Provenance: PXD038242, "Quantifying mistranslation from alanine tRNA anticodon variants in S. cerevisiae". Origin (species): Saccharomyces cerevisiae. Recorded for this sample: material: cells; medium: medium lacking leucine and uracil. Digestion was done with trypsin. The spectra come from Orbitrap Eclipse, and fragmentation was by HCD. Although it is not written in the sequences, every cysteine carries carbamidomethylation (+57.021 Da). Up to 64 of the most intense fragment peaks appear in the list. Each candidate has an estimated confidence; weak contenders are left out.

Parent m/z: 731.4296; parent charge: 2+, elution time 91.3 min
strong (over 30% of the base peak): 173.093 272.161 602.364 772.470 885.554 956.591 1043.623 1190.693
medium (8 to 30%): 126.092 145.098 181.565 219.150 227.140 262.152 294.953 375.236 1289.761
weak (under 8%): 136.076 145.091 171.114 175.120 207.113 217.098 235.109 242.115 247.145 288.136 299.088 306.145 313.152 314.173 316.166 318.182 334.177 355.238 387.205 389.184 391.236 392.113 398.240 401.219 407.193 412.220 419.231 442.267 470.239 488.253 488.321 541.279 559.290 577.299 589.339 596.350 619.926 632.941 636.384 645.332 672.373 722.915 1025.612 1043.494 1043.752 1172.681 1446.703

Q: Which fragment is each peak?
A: 175.120 [y1 +R] | 262.152 [y2 +S] | 375.236 [y3 +I] | 488.321 [y4 +L] | 602.364 [y5 +N] | 772.470 [y6 +K(+42.01)] | 885.554 [y7 +L] | 956.591 [y8 +A] | 1043.623 [y9 +S] | 1190.693 [y10 +F] | 1289.761 [y11 +V] | 173.093 [b2 +TA] | 272.161 [b3 +V] | 419.231 [b4 +F] | 577.299 [b6 +SA] | 1025.612 [y9-H2O] | 1172.681 [y10-H2O] | 636.384 [y11-H2O++] | 401.219 [b4-H2O] | 488.253 [b5-H2O] | 559.290 [b6-H2O] | 672.373 [b7-H2O] | 145.098 [a2] | 391.236 [a4] | 722.915 [precursor-NH3++] | 171.114 [AV internal] | 207.113 [FS-CO internal] | 217.098 [FS-H2O internal] | 219.150 [VF-CO internal] | 235.109 [FS internal] | 247.145 [VF internal] | 288.136 [FSA-H2O internal] | 306.145 [FSA internal] | 316.166 [VFS-H2O internal] | 318.182 [AVF internal] | 334.177 [VFS internal] | 398.240 [LK(+42.01)N internal] | 442.267 [SALK(+42.01) internal] | 126.092 [immonium K(ac)-NH3]

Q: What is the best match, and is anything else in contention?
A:
#1 TAVFSALK(+42.01)NLISR	0.99

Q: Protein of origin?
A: Proteasome component ECM29 (ECM29, P38737), residues 54 to 66.